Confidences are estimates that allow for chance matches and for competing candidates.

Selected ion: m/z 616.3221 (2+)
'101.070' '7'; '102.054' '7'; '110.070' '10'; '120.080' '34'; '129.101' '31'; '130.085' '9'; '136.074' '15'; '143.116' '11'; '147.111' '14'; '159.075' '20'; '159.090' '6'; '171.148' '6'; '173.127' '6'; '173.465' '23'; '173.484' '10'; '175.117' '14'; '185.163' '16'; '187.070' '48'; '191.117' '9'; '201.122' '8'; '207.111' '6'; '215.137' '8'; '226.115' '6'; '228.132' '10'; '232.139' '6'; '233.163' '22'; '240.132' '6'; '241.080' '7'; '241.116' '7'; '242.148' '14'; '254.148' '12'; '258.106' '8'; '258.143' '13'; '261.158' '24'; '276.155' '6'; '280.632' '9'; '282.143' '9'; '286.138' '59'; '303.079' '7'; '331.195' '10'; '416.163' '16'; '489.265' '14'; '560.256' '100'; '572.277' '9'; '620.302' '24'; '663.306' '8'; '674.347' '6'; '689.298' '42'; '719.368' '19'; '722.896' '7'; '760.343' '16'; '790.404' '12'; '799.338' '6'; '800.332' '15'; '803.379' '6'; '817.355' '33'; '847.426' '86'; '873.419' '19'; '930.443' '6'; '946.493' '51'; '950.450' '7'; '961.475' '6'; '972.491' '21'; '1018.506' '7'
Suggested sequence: DAVVGAVMGGVEK (confidence 99%)
Modified residues: none
Molecular formula: C52H90N14O18S
Calculated mass: 1230.6278 Da
Bonds covered: 9 of 12
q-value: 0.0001
Order taken from the database: D1-A2, G9-V11
Matched peaks:
ion	m/z
imm(E)	102.05
y1-H2O	129.10
y1-NH3	130.09
y1	147.11
a2	159.08
b2	187.07
internal VGA	228.13
a3	258.14
y2	276.16
b3	286.14
y5	489.27
y6	620.30
y7	719.37
y8	790.40
y9	847.43
y10	946.49

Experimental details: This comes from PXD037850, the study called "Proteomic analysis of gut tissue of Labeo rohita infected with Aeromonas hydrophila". The sample was obtained from Labeo rohita. Conditions of this sample: material: intestine tissue; treatment: vehicle (PBS injection); time: 48 hours post infection. The digest was prepared with trypsin. For these measurements the instrument was Orbitrap Fusion and fragmentation was done by HCD.